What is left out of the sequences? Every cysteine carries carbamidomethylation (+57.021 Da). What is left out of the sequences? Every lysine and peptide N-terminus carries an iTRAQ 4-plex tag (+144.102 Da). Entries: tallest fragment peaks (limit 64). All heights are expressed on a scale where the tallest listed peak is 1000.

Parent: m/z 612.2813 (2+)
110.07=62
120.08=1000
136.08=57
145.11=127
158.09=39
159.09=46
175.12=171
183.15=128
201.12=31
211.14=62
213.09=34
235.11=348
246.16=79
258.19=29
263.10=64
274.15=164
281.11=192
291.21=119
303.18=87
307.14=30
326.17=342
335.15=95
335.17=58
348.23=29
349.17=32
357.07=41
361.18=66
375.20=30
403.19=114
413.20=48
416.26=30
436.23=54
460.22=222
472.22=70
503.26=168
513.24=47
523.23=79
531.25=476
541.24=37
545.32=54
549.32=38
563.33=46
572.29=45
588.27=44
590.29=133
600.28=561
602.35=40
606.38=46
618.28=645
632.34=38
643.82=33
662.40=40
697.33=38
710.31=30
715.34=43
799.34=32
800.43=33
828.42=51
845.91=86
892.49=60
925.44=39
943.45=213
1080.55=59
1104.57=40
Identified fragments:
mz,ion
281.11,y2
274.15,b1
403.19,b2
460.22,b3
531.25,b4
618.28,b5
715.34,b6
828.42,b7
943.45,b8
263.10,y2-H2O
588.27,y5-H2O
513.24,b4-H2O
600.28,b5-H2O
697.33,b6-H2O
925.44,b8-H2O
246.16,a1
375.20,a2
503.26,a4
590.29,a5
800.43,a7
183.15,internal PL-CO
211.14,internal PL
326.17,internal PLD
413.20,internal SPLD
120.08,imm(F)
145.11,intact tag
Assignment: EEGASPLDFD (99%)
Theoretical neutral mass: 1222.5475 Da; Mass error: +0.4 ppm; Backbone bonds with an ion: 8 of 9; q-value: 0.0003; Source protein: Vesicle-fusing ATPase (Nsf, P46460); Neutral mass: 1222.548 Da; Order not fixed by the main ion series: F9-D10

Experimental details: This one is from Mus musculus. Conditions of this sample: material: sperm; itraq mix: Cmtm4 knockout and wild type. Digest: trypsin. Analysis was carried out on Q Exactive.